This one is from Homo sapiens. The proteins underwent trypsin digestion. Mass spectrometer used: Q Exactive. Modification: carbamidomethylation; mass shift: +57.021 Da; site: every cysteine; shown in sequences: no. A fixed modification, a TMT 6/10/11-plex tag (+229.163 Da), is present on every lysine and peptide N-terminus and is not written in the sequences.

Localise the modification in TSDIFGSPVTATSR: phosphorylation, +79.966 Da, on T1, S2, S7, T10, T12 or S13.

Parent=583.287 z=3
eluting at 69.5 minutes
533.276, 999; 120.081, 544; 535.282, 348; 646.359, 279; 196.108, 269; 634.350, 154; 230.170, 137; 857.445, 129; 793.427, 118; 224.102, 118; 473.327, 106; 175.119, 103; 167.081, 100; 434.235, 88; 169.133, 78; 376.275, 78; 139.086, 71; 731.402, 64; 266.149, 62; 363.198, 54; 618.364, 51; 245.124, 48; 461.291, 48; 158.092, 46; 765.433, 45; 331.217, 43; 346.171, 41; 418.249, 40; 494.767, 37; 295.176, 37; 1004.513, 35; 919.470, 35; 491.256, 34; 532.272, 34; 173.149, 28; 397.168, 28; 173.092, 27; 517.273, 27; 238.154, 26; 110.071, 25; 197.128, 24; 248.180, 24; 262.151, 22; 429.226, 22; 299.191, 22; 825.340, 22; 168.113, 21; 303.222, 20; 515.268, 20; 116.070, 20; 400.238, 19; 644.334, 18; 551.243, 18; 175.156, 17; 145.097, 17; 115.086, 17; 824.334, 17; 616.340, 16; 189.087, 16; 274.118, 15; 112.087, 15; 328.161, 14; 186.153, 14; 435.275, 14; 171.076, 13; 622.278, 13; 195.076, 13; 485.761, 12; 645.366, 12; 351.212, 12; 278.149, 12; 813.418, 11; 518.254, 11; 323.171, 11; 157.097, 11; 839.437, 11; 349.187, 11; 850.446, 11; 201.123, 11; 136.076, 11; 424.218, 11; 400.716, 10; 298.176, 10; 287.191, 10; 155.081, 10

Agreement with y5 at 535.282, y6 at 634.350 and y7 at 731.402 is found for S7 but not for T10. The assignment to S7 agrees with b3 at 533.276, b4 at 646.359 and b5 at 793.427, while the assignment to S2 does not. Looking at y4 at 434.235, y5 at 535.282 and y6 at 634.350, the match is with S7, not with T12. The modification is assigned to S7: TSDIFGS[Phospho]PVTATSR.

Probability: 0.99
Fragment ions: 112.087 [imm(R-NH3)], 120.081 [imm(F)], 145.097 [internal TA-CO], 155.081 [internal TA-H2O], 158.092 [y1-NH3], 169.133 [internal PV-CO], 171.076 [internal TS-H2O], 173.092 [internal TA], 175.119 [y1], 189.087 [internal TS], 197.128 [internal PV], 201.123 [internal VT], 230.170 [intact tag], 245.124 [y2-NH3], 262.151 [y2], 298.176 [internal PVT], 303.222 [a1], 331.217 [b1], 346.171 [y3-NH3], 363.198 [y3], 400.238 [b2-H2O], 400.716 [y8-H3PO4(2+)], 418.249 [b2], 429.226 [y9-H3PO4(2+)], 434.235 [y4], 515.268 [b3-H2O], 517.273 [y5-H2O], 518.254 [y5-NH3], 533.276 [b3], 535.282 [y5], 616.340 [y6-H2O], 618.364 [a4], 634.350 [y6], 646.359 [b4], 731.402 [y7], 765.433 [a5], 793.427 [b5], 850.446 [b6], 857.445 [y9-H3PO4], 919.470 [b7-H3PO4], 1004.513 [y10-H3PO4]